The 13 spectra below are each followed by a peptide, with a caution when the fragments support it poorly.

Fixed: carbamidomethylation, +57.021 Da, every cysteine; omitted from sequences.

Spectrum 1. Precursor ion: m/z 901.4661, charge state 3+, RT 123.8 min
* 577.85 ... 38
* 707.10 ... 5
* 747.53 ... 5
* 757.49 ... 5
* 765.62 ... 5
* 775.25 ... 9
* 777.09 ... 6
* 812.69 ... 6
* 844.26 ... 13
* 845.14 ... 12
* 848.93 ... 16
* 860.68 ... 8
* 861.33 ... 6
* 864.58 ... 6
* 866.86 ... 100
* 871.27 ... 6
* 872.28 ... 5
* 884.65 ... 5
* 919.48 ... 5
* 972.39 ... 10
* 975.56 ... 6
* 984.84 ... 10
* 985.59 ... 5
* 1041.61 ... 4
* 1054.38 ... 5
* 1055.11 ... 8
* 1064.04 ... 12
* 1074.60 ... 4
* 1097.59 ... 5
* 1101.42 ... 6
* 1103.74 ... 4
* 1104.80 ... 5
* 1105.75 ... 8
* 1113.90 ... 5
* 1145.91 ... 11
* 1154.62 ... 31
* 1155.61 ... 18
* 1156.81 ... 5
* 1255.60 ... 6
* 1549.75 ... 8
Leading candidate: FTQVTPTSLSAQWTPPNVQLTGYR(+10.01) - 90%
Mods: a heavy SILAC label on R24 | Monoisotopic mass: 2701.3739 Da | Share of listed intensity explained: 34% | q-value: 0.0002 | Protein match: Fibronectin (FN1, P02751)
Annotated peaks: [(577.85, "y10^2"), (757.49, "b7-H2O"), (775.25, "b7 or b14^2"), (844.26, "b8-H2O"), (864.58, "y15^2"), (975.56, "b9"), (1064.04, "y19^2"), (1113.90, "y20^2"), (1154.62, "y10"), (1155.61, "y10 isotope"), (1255.60, "y11")]

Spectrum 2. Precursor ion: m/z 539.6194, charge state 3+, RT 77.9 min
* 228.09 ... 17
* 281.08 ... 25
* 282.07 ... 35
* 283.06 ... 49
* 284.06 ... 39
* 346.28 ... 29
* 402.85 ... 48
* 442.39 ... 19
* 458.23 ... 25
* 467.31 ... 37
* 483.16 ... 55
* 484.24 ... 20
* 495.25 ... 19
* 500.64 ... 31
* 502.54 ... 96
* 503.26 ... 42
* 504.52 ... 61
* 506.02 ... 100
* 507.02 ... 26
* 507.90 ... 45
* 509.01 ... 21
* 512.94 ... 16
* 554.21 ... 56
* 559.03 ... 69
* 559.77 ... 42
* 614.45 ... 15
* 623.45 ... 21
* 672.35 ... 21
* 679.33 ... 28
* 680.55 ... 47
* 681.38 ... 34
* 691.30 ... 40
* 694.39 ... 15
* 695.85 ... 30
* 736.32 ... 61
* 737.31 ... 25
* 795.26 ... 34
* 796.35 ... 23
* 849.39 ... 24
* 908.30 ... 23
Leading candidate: QQNELAELHANLAR(+10.01) - 99%
Mods: a heavy SILAC label on R14 | Monoisotopic mass: 1615.8306 Da | Share of listed intensity explained: 32% | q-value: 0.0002 | Protein match: Nuclear mitotic apparatus protein 1 (NUMA1, Q14980)
Annotated peaks: [(346.28, "y6^2"), (402.85, "y7^2"), (458.23, "y8-H2O^2"), (467.31, "y8^2"), (483.16, "y4"), (484.24, "y4 isotope"), (502.54, "y9^2"), (554.21, "y5"), (559.77, "y10^2"), (691.30, "y6"), (908.30, "b8-H2O")]

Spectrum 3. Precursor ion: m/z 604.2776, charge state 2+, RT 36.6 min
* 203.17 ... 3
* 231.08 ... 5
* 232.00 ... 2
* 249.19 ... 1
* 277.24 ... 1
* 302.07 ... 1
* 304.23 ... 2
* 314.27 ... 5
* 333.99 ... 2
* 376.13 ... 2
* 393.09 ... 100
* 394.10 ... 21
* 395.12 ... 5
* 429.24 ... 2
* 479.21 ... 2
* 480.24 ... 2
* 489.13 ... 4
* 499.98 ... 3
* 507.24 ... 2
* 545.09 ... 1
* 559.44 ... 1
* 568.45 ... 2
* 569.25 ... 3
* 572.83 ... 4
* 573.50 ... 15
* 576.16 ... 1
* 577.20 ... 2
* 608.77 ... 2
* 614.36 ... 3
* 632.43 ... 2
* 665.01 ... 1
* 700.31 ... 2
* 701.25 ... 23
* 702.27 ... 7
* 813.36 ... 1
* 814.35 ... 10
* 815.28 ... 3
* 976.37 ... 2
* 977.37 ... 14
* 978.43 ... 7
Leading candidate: TEYLSNADER(+10.01) - 99%
Mods: a heavy SILAC label on R10 | Monoisotopic mass: 1206.5392 Da | Share of listed intensity explained: 41% | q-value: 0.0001 | Protein match: Cytoplasmic dynein 1 heavy chain 1 (DYNC1H1, Q14204)
Annotated peaks: [(203.17, "a2"), (231.08, "b2"), (314.27, "y2"), (376.13, "b3-H2O"), (394.10, "b3"), (395.12, "b3 isotope"), (480.24, "y8-H2O^2"), (507.24, "b4"), (614.36, "y5"), (701.25, "y6"), (702.27, "y6 isotope"), (814.35, "y7"), (815.28, "y7 isotope"), (977.37, "y8"), (978.43, "y8 isotope")]

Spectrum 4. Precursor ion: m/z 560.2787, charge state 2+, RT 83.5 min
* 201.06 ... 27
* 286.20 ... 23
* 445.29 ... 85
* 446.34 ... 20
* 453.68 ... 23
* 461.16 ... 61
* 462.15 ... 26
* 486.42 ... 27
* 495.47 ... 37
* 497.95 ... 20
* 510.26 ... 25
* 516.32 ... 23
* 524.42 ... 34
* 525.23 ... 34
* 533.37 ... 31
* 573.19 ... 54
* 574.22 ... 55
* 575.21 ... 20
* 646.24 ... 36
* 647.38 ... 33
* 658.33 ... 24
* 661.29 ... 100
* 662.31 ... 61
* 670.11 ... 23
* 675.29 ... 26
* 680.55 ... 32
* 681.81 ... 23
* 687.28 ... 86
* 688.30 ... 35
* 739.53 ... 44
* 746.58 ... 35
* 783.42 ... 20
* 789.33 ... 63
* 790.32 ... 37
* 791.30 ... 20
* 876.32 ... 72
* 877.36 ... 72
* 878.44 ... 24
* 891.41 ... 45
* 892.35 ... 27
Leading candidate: DLGFNGAPYR(+10.01) - 99%
Mods: a heavy SILAC label on R10 | Monoisotopic mass: 1118.5384 Da | Share of listed intensity explained: 29% | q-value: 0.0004 | Protein match: FACT complex subunit SPT16 (SUPT16H, Q9Y5B9)
Annotated peaks: [(201.06, "a2"), (286.20, "b3"), (445.29, "y3"), (516.32, "y4"), (573.19, "y5"), (658.33, "b7-NH3"), (675.29, "b7"), (687.28, "y6"), (688.30, "y6 isotope"), (891.41, "y8"), (892.35, "y8 isotope")]

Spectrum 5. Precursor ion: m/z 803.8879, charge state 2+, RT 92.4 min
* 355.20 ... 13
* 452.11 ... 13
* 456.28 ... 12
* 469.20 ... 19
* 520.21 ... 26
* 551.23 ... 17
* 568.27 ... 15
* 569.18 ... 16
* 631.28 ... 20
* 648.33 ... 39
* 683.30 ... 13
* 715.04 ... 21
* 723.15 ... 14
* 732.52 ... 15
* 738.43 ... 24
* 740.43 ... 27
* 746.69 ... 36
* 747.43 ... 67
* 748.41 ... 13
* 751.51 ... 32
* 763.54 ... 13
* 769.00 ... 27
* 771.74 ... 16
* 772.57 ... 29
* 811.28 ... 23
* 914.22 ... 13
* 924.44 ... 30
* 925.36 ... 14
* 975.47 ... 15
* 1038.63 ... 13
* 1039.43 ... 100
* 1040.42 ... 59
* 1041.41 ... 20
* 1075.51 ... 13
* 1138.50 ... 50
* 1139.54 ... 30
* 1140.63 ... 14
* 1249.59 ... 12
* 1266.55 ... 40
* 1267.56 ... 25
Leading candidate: NPEQVDLYQFM(+15.99)AK(+8.01) - 99%
Mods: oxidation on M11 and a heavy SILAC label on K13 | Monoisotopic mass: 1605.7588 Da | Share of listed intensity explained: 59% | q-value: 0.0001 | Protein match: Methionine--tRNA ligase, cytoplasmic (MARS1, P56192)
Annotated peaks: [(355.20, "y3-H2O"), (452.11, "b4-NH3"), (469.20, "b4"), (520.21, "y4"), (551.23, "b5-NH3"), (568.27, "b5"), (631.28, "y5-NH3"), (648.33, "y5"), (683.30, "b6"), (746.69, "y12^2"), (811.28, "y6"), (924.44, "y7"), (925.36, "y7 isotope"), (1039.43, "y8"), (1040.42, "y8 isotope"), (1138.50, "y9"), (1139.54, "y9 isotope"), (1249.59, "y10-NH3"), (1266.55, "y10"), (1267.56, "y10 isotope")]

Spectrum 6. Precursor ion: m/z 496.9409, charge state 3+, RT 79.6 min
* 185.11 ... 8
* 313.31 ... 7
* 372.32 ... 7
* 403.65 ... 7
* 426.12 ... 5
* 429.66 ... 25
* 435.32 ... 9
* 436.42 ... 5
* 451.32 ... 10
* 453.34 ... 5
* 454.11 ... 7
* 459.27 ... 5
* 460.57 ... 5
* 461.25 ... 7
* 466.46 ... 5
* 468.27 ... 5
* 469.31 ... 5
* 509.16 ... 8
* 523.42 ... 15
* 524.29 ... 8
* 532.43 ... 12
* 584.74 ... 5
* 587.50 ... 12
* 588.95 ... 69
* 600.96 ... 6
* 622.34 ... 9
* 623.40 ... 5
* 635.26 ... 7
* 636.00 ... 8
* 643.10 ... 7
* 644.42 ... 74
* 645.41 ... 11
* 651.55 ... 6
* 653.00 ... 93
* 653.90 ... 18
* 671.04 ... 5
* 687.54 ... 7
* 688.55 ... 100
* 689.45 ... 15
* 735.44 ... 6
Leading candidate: IAQLQEALLHCGK(+8.01) - 99%
Mods: a heavy SILAC label on K13 | Monoisotopic mass: 1487.8010 Da | Share of listed intensity explained: 56% | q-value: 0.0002 | Protein match: Microtubule-actin cross-linking factor 1, isoforms 6/7 (MACF1, O94854)
Annotated peaks: [(185.11, "b2"), (313.31, "b3"), (372.32, "y3"), (403.65, "y7^2"), (468.27, "y8^2"), (509.16, "y4"), (523.42, "y9-H2O^2"), (532.43, "y9^2"), (588.95, "y10^2"), (622.34, "y5"), (623.40, "y5 isotope"), (653.00, "y11^2"), (688.55, "y12^2"), (735.44, "y6")]

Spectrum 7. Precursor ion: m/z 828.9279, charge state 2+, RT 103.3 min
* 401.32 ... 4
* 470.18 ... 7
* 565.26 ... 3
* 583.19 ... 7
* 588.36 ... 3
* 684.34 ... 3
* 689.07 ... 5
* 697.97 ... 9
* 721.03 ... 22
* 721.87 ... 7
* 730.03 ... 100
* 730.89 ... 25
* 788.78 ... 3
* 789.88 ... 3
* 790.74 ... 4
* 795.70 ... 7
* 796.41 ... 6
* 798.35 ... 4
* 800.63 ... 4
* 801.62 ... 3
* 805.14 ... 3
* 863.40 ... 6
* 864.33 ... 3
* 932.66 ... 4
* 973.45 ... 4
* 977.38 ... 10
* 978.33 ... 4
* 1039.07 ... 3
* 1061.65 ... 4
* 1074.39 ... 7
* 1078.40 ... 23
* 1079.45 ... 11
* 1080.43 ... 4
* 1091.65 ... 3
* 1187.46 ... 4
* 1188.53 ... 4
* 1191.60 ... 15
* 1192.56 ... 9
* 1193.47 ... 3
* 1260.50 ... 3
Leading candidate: SDPGLLTNTM(+15.99)DVFVK(+4.03) - 80% or something unlisted - 20%
Annotated peaks: [(470.18, "b5"), (565.26, "b6-H2O"), (583.19, "b6"), (684.34, "b7"), (798.35, "b8"), (973.45, "y8"), (1074.39, "y9"), (1187.46, "y10"), (1260.50, "b12")]

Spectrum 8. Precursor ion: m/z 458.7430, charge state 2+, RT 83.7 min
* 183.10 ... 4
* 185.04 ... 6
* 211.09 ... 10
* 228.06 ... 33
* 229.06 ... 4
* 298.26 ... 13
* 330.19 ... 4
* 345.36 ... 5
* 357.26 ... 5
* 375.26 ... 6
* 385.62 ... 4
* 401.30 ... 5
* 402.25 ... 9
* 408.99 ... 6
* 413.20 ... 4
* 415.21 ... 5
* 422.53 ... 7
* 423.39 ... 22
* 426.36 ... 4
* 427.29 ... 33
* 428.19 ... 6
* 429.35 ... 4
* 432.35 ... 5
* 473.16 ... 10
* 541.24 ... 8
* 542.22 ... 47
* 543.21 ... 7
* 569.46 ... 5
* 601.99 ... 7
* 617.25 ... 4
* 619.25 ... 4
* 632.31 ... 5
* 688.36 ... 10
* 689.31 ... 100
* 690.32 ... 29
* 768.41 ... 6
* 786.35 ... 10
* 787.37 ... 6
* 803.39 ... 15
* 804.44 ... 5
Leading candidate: LNFDELR(+10.01) - 99%
Mods: a heavy SILAC label on R7 | Monoisotopic mass: 915.4690 Da | Share of listed intensity explained: 74% | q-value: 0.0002 | Protein match: Polycystin-2 (PKD2, Q13563)
Annotated peaks: [(185.04, "y1"), (211.09, "b2-NH3"), (228.06, "b2"), (298.26, "y2"), (345.36, "y5^2"), (357.26, "b3-H2O"), (375.26, "b3"), (402.25, "y6^2"), (427.29, "y3"), (428.19, "y3 isotope"), (473.16, "b4-NH3"), (542.22, "y4"), (543.21, "y4 isotope"), (619.25, "b5"), (689.31, "y5"), (690.32, "y5 isotope"), (786.35, "y6-NH3"), (787.37, "y6-NH3 isotope"), (803.39, "y6"), (804.44, "y6 isotope")]

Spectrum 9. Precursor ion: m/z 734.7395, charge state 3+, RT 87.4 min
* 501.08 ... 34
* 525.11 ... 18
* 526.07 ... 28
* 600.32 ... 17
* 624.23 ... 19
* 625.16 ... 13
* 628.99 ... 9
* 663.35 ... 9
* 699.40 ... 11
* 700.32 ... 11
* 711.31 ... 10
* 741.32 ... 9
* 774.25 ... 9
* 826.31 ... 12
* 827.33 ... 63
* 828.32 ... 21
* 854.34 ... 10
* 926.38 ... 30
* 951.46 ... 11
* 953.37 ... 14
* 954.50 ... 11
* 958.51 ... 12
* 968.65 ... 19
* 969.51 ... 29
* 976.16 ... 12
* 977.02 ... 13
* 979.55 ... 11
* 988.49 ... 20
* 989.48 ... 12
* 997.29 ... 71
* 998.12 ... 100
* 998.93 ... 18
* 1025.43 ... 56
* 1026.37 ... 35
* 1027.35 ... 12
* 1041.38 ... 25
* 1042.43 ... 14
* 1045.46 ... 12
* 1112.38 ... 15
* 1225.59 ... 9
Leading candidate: AHGPGLEGGLVGK(+4.03)PAEFTIDTK(+4.03) - 85% or something unlisted - 15%
Mods: a SILAC label on K13 and a SILAC label on K22 | Monoisotopic mass: 2201.1932 Da | Share of listed intensity explained: 31% | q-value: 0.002 | Protein match: Filamin-B (FLNB, O75369)
Annotated peaks: [(628.99, "b14-H2O^2"), (711.31, "y21^3 or y6-NH3"), (969.51, "y19^2"), (976.16, "b20^2"), (988.49, "b11"), (989.48, "b11 isotope"), (997.29, "y20^2"), (1025.43, "y9"), (1026.37, "y9 isotope"), (1045.46, "b12")]

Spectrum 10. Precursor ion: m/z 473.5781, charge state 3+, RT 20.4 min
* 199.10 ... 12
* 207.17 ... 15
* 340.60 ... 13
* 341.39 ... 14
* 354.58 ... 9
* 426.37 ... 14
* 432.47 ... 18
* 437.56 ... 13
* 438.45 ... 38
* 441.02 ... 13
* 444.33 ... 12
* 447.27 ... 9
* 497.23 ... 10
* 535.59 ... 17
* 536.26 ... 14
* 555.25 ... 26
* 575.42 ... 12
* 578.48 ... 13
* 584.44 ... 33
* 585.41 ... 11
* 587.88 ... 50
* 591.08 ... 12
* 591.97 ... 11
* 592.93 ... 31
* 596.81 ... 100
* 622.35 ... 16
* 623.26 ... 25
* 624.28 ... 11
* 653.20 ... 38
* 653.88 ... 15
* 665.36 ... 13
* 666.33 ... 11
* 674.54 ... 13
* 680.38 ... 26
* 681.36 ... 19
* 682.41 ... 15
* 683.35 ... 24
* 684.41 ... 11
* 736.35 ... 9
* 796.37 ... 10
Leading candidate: AYNHHIQELQR(+10.01) - 99%
Mods: a heavy SILAC label on R11 | Monoisotopic mass: 1417.7090 Da | Share of listed intensity explained: 28% | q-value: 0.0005 | Protein match: Vacuolar protein sorting-associated protein 18 homolog (VPS18, Q9P253)
Annotated peaks: [(207.17, "a2"), (426.37, "y3"), (497.23, "b8^2"), (536.26, "y8^2"), (555.25, "y4"), (592.93, "y9^2"), (623.26, "b5"), (624.28, "b5 isotope"), (674.54, "y10^2"), (683.35, "y5"), (684.41, "y5 isotope"), (736.35, "b6"), (796.37, "y6")]

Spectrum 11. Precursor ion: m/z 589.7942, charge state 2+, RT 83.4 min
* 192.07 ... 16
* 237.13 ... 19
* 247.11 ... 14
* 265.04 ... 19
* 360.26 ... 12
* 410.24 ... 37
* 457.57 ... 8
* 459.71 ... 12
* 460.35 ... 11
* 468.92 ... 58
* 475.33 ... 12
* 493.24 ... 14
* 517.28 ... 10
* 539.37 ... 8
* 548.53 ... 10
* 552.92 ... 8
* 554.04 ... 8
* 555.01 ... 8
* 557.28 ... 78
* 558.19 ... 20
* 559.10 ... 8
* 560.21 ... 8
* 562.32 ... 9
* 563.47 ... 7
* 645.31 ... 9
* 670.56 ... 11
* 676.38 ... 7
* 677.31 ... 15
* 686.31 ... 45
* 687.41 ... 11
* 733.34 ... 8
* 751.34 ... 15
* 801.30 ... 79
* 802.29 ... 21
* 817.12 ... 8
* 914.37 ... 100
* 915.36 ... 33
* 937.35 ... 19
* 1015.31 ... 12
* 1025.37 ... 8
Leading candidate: YTLDEFGTAR(+6.02) - 99%
Mods: a heavy SILAC label on R10 | Monoisotopic mass: 1177.5711 Da | Share of listed intensity explained: 65% | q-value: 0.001 | Protein match: Conserved oligomeric Golgi complex subunit 6 (COG6, Q9Y2V7)
Annotated peaks: [(237.13, "a2"), (247.11, "b2-H2O"), (265.04, "b2"), (360.26, "b3-H2O"), (410.24, "y4"), (493.24, "b4"), (557.28, "y5"), (558.19, "y5 isotope"), (686.31, "y6"), (687.41, "y6 isotope"), (751.34, "b6-H2O"), (801.30, "y7"), (802.29, "y7 isotope"), (914.37, "y8"), (915.36, "y8 isotope"), (1015.31, "y9")]

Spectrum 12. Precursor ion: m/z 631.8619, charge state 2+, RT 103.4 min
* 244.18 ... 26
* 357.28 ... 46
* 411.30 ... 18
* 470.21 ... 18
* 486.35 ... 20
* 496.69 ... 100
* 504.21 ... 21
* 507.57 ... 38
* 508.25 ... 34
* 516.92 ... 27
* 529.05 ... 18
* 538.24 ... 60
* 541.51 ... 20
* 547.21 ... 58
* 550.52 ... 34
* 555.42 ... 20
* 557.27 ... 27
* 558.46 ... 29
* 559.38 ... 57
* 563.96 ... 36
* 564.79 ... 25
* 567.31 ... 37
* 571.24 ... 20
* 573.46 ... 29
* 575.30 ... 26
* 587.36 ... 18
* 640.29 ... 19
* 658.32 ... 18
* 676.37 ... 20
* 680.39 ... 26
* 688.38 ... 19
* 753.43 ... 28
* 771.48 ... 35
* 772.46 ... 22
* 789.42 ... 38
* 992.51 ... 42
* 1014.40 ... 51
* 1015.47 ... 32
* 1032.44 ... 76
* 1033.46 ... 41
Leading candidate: EK(+4.03)LEATINELV - 99%
Mods: a SILAC label on K2 | Monoisotopic mass: 1261.7067 Da | Share of listed intensity explained: 42% | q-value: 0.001 | Protein match: Thioredoxin (TXN, P10599)
Annotated peaks: [(244.18, "b2-H2O"), (357.28, "b3-H2O"), (486.35, "b4-H2O"), (504.21, "b4"), (516.92, "b9^2"), (557.27, "b5-H2O"), (558.46, "y10-H2O^2 or b5-NH3"), (567.31, "y10^2"), (573.46, "b10^2"), (575.30, "b5"), (587.36, "y5"), (658.32, "b6-H2O"), (676.37, "b6"), (688.38, "y6"), (771.48, "b7-H2O"), (789.42, "b7"), (1032.44, "b9"), (1033.46, "b9 isotope")]

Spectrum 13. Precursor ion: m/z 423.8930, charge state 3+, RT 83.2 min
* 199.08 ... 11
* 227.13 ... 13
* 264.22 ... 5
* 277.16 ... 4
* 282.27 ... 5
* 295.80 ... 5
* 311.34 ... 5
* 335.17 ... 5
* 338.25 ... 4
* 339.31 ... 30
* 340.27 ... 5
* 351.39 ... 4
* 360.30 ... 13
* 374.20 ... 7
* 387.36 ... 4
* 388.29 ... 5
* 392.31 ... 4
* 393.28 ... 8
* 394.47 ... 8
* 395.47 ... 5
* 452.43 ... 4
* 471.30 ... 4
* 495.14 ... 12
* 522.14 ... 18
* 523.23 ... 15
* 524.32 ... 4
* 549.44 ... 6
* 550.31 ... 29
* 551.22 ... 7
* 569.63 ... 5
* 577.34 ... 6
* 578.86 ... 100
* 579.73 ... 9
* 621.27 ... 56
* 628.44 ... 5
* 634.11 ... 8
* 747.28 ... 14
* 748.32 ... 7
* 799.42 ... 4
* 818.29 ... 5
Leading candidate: LGYHFELAGPR(+10.01) - 99%
Mods: a heavy SILAC label on R11 | Monoisotopic mass: 1268.6541 Da | Share of listed intensity explained: 48% | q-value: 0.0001 | Protein match: Leiomodin-1 (LMOD1, P29536)
Annotated peaks: [(264.22, "y2-H2O"), (282.27, "y2"), (339.31, "y3"), (374.20, "b6^2"), (393.28, "y4-NH3"), (471.30, "b4"), (495.14, "b9^2"), (550.31, "y9^2"), (578.86, "y10^2"), (747.28, "b6"), (748.32, "b6 isotope"), (799.42, "y7")]

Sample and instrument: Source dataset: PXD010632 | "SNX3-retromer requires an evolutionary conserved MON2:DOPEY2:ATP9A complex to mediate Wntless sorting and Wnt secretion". The sample was taken from Homo sapiens. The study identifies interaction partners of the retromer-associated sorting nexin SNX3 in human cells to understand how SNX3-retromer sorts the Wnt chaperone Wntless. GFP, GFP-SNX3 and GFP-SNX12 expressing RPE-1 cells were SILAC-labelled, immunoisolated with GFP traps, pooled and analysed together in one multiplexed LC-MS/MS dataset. Sample details: strain: RPE-1; material: cell lysate; extract: GFP nanotrap immunoprecipitation; silac channels: GFP (light), GFP-SNX3 (medium), GFP-SNX12 (heavy). The digesting enzyme was trypsin. Acquired on LTQ Orbitrap Velos with CID. Fragment m/z values are accurate only to about 0.5.